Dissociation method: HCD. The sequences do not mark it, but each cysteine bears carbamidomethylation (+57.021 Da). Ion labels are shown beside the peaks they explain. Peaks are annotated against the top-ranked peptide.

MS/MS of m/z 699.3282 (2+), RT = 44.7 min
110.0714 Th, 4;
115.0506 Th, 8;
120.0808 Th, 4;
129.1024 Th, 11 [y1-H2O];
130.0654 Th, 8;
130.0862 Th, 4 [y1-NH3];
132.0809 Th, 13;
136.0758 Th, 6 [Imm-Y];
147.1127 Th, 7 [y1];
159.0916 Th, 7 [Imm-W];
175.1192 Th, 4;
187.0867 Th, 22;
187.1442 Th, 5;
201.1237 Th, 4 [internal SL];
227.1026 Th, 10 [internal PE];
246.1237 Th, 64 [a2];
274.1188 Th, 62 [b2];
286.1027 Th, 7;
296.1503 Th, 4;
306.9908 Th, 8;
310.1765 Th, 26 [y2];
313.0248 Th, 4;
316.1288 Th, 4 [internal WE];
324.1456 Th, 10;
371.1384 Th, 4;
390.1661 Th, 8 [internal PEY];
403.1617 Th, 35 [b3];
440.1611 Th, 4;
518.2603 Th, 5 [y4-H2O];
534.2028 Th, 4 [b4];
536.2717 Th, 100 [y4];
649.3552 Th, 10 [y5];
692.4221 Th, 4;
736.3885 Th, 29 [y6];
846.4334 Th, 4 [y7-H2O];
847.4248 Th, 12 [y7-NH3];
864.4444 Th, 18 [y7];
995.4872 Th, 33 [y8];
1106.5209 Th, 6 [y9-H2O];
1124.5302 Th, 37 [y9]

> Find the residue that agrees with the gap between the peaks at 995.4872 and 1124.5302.
That is a gap of 129.0430, so it matches glutamate (E) (residue mass 129.0426).

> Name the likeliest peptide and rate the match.
SWEMQSLPEYK
Confidence: strong, 90%